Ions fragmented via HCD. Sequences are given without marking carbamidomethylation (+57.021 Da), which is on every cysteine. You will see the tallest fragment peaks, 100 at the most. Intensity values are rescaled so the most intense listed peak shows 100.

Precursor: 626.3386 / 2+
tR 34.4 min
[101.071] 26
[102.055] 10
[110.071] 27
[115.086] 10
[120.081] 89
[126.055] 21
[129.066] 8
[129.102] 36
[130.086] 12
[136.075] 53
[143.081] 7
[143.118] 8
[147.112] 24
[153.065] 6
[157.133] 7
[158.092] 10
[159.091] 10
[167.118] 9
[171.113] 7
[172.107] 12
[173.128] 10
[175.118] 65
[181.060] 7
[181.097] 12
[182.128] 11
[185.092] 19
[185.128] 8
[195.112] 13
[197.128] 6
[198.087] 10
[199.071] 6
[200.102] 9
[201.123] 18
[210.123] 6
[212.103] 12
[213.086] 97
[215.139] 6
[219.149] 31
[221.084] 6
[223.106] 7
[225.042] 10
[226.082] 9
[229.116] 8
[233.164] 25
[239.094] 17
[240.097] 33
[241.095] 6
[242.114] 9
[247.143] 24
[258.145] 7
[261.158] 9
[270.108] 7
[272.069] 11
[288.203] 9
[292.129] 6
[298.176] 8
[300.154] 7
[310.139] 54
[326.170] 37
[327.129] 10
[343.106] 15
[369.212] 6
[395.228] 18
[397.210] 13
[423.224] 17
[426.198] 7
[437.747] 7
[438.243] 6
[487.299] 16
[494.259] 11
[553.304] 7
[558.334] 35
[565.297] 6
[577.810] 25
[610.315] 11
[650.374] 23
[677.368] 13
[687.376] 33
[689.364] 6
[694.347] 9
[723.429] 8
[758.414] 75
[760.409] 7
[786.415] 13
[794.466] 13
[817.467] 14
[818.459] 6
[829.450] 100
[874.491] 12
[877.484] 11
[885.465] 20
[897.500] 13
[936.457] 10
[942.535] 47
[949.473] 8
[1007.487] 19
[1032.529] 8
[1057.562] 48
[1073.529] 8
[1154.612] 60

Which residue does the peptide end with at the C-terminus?
R, that is, arginine.

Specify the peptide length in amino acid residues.
Residues: 12.

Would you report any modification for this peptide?
Negative.

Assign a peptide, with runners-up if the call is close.
1) PPDIAAEAQALR (almost certain, 99%)

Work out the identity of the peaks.
101.071: Q immonium; 102.055: E immonium; 158.092: y1-NH3; 167.118: a2; 175.118: y1; 195.112: b2; 288.203: y2; 292.129: b3-H2O; 300.154: int DIA; 310.139: b3; 326.170: int PDI; 395.228: a4; 397.210: int PDIA; 423.224: b4; 487.299: y4; 494.259: b5; 558.334: y5; 565.297: b6; 577.810: y11^2; 687.376: y6; 758.414: y7; 829.450: y8; 942.535: y9; 1057.562: y10; 1154.612: y11

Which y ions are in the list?
y1, y2, y4, y5, y6, y7, y8, y9, y10 and y11.

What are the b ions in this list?
b2, b3, b4, b5 and b6.

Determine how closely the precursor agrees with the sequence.
m/z (calc) = 626.3382; error = +0.6 ppm.